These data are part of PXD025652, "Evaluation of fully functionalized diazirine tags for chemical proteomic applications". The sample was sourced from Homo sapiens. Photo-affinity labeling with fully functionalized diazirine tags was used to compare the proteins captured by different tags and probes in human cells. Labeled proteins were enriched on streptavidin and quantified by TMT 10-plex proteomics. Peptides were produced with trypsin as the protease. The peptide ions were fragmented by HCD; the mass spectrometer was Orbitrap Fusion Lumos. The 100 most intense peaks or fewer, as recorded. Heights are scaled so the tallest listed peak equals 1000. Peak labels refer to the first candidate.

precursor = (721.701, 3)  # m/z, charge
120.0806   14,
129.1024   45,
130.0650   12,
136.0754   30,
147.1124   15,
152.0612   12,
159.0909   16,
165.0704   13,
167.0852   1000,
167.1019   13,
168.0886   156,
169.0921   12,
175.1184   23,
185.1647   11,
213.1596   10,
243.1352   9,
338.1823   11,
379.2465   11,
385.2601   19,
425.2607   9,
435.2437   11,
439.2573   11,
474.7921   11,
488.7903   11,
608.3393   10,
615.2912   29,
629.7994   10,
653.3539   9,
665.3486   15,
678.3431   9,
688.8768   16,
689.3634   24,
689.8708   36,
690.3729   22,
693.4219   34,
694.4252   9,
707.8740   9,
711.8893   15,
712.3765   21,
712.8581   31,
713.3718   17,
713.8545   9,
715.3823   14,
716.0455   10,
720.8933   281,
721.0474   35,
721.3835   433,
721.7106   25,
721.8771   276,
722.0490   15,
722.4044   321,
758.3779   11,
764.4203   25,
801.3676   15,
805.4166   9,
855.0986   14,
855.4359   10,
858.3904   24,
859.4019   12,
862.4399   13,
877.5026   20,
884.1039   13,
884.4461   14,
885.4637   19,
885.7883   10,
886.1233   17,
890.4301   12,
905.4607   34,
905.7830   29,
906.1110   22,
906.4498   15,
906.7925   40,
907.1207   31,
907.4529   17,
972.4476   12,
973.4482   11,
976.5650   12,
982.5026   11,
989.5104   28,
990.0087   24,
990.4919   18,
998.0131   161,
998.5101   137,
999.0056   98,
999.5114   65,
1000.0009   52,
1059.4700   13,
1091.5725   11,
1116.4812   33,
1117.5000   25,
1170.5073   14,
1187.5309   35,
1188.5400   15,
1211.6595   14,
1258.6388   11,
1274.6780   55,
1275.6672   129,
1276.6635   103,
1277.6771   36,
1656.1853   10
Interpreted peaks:
| m/z | ion |
|---|---|
| 1187.5309 | y10 |
| 1116.4812 | y9 |
| 136.0754 | Imm-Y |
| 615.2912 | y4 |
| 764.4203 | b7 |
| 858.3904 | y6 |
| 175.1184 | y1 |
| 877.5026 | b8 |
| 159.0909 | Imm-W |
| 801.3676 | y5 |
| 665.3486 | b6 |
| 1188.5400 | y10 iso1 |
| 1170.5073 | y10-NH3 |
| 1059.4700 | y8 |
| 976.5650 | b9 |
| 972.4476 | y7 |
| 973.4482 | y7 iso1 |
| 488.7903 | b9 2+ |
| 439.2573 | b8 2+ |
| 338.1823 | y2 |
| 653.3539 | b13 2+ |
Proposed sequence: GGKHWVVIVAGSNGWYNYR
Probability: 90%
Also possible: n/a
Mods: none; Chemical formula: C101H143N29O25; Monoisotopic mass: 2162.0810 Da; Share of listed intensity explained: 8%; Bonds covered: 12 of 18; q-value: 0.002; Protein match: Legumain (LGMN, Q99538); Termini: one end was not made by the enzyme; Residues whose order the peaks leave open: G1-V6, Y16-N17